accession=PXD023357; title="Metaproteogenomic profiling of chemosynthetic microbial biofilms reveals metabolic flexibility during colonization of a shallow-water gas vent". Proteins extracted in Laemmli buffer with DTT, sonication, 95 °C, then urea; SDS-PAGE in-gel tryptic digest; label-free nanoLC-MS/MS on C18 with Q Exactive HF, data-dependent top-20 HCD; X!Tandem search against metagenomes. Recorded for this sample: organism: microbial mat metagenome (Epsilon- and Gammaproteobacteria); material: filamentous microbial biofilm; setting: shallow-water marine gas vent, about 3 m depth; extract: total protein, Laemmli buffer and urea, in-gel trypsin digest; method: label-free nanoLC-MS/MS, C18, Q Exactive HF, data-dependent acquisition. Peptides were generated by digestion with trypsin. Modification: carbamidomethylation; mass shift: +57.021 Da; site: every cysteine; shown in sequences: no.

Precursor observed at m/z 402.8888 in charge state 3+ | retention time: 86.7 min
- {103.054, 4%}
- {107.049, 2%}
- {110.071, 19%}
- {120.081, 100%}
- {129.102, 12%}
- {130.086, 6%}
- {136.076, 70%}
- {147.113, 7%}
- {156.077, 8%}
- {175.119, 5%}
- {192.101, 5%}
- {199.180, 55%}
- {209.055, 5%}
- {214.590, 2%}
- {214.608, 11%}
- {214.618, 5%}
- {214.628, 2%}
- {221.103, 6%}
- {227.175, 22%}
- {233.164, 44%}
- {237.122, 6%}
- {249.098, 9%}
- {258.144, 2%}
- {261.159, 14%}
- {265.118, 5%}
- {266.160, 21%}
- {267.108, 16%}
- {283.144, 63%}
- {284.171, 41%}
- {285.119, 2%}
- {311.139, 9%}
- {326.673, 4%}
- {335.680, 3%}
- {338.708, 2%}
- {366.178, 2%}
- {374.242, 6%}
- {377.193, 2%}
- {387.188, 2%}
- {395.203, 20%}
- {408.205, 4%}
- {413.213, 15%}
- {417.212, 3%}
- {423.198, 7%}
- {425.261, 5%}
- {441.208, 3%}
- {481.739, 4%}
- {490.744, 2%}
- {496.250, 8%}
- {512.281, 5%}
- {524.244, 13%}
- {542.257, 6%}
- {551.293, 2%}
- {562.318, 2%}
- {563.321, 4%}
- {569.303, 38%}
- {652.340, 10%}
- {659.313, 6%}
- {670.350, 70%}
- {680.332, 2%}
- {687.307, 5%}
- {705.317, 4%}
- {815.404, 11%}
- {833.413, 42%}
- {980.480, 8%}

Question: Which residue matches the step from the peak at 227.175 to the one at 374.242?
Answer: Delta = 147.067; match: phenylalanine (F) (residue mass 147.068).

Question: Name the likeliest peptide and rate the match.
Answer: ILFYTGVEHK
Probability correct: 99%

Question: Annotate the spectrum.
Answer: imm(F) 120.081, imm(Y) 136.076, y(6)+ 670.350, internal FY-CO 283.144, a(2)+ 199.180, internal LF-CO 233.164, y(7)+ 833.413, y(2)+ 284.171, y(5)+ 569.303, b(2)+ 227.175, y(2)-H2O+ 266.160, y(3)-H2O+ 395.203, imm(H) 110.071, internal EH 267.108, y(3)+ 413.213, internal LF 261.159, y(1)-H2O+ 129.102, y(7)-H2O+ 815.404, y(6)-H2O+ 652.340, internal FY 311.139, internal EH-H2O 249.098, y(8)+ 980.480, internal GVEH 423.198, y(1)+ 147.113, internal YT-CO 237.122, b(3)+ 374.242, y(1)-NH3+ 130.086, y(4)+ 512.281, internal YT 265.118, y(6)-H2O++ 326.673, y(7)-H2O++ 408.205, y(8)-H2O++ 481.739, y(7)++ 417.212, y(6)++ 335.680, internal VEH 366.178, y(5)-H2O+ 551.293, internal TGV 258.144, internal TGVE 387.188, y(8)++ 490.744

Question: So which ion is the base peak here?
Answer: m/z 120.081 is labelled imm(F), which refers to the immonium ion of phenylalanine.

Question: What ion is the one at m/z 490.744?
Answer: Peak at m/z 490.744, assigned y(8)++: the last 8 residues (FYTGVEHK), charge 2+.

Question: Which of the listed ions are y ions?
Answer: y1, y2, y3, y4, y5, y6, y7 and y8.

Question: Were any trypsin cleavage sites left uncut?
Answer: The peptide contains none.